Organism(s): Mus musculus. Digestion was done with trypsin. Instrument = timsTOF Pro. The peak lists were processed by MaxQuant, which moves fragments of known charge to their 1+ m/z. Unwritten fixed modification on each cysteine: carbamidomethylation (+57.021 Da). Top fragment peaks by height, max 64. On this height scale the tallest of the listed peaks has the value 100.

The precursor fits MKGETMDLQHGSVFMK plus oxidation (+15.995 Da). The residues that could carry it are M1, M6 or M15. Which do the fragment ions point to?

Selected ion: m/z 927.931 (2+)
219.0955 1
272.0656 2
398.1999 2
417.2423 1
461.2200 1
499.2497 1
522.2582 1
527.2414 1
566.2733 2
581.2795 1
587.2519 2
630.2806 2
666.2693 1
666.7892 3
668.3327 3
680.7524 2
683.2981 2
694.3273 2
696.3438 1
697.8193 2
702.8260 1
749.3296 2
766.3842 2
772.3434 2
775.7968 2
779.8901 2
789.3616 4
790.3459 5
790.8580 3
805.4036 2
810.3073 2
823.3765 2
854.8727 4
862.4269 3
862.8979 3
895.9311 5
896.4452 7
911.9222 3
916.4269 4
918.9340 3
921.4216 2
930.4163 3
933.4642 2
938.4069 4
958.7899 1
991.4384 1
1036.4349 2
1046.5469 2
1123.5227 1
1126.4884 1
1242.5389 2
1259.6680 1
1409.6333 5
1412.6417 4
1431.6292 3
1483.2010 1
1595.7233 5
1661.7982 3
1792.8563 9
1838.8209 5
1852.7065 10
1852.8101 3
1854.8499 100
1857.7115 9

The modification is assigned to M6: MKGETM[Oxidation]DLQHGSVFMK. Compatible with y15²⁺ at 862.4269, y12 at 1409.6333 and y14 at 1595.7233: M6. Not compatible: M1. The ions y6 at 668.3327, y8 at 933.4642 and y9 at 1046.5469 fit M6 and not M15.

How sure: 98%
Ions assigned:
mz,ion
668.33,y6
805.40,y7
933.46,y8
1046.55,y9
581.28,y10²⁺
1409.63,y12
1595.72,y14
862.43,y15²⁺
789.36,b14²⁺
854.87,b15²⁺
916.43,y8-NH3
1123.52,b10-CH4SO
1412.64,b13-H2O
895.93,p-CH4SO²⁺
918.93,p-H2O²⁺
1854.85,p